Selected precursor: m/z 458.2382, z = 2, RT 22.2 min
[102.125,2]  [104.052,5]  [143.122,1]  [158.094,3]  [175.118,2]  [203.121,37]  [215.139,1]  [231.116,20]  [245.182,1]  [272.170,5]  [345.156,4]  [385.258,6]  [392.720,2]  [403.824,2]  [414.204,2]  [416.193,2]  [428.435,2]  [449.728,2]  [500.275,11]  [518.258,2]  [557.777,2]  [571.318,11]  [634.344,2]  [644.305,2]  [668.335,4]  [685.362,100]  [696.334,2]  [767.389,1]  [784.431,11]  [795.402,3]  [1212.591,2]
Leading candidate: MVNADLPR (99%)
Molecular formula: C38H66N12O12S | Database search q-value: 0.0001 | Source protein: 60S ribosomal protein (CEY00_Acc15938, A0A2R6QP25) | Observed mass: 914.462 Da
Explained peaks:
685.362	y6
203.121	a2
231.116	b2
784.431	y7
571.318	y5
500.275	y4
385.258	y3
272.170	y2
104.052	immonium M
345.156	b3
668.335	y6-NH3
158.094	y1-NH3
392.720	y7²⁺
644.305	b6
175.118	y1
416.193	b4
449.728	prec-NH3²⁺
767.389	y7-NH3

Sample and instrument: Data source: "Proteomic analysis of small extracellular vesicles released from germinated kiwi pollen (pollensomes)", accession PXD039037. This sample is of Actinidia chinensis origin. Experimental condition: material: extracellular vesicles from pollen; treatment: germinated pollen; medium: germination medium (10% sucrose, boric acid, calcium nitrate). Digestion protease: trypsin. Instrument | TripleTOF 6600.